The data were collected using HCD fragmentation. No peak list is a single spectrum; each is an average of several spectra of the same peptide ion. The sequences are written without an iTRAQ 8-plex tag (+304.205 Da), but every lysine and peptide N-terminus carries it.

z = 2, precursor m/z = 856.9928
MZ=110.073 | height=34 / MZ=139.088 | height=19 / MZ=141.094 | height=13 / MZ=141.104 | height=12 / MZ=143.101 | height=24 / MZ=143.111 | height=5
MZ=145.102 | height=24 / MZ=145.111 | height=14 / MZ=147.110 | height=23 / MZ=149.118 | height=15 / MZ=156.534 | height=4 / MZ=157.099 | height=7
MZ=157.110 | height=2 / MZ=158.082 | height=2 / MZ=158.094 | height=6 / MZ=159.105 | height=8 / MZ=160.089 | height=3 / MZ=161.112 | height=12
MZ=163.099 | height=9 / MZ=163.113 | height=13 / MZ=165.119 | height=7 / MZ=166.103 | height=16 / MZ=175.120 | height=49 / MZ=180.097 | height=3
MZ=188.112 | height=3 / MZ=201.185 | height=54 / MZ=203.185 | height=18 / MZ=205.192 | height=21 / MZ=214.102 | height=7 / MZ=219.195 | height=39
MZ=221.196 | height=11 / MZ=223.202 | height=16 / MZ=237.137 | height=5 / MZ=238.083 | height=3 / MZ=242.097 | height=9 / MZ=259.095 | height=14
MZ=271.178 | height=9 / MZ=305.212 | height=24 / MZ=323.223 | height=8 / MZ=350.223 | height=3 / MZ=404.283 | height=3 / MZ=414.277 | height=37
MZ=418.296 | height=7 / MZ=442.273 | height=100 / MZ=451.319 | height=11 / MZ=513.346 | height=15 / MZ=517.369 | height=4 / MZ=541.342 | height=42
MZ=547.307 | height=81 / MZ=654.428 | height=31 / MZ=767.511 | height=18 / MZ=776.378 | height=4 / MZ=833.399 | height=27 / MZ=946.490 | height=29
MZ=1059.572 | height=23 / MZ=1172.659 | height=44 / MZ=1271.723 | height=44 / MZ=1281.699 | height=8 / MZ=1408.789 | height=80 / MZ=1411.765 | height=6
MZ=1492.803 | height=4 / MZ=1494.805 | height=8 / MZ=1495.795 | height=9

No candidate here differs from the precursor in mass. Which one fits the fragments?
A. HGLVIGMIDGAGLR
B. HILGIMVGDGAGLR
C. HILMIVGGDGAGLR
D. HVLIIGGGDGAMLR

It is D, HVLIIGGGDGAMLR.

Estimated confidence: near certain
Fragment matches: y1 175.120, y5 547.307, y8 776.378, y9 833.399, y10 946.490, y11 1059.572, y12 1172.659, y13 1271.723, b1 442.273, b2 541.342, b3 654.428, b4 767.511, y1-H2O 157.110, y1-NH3 158.094, y2-NH3 271.178, a1 414.277, a2 513.346, H immonium 110.073, tag ion 305.212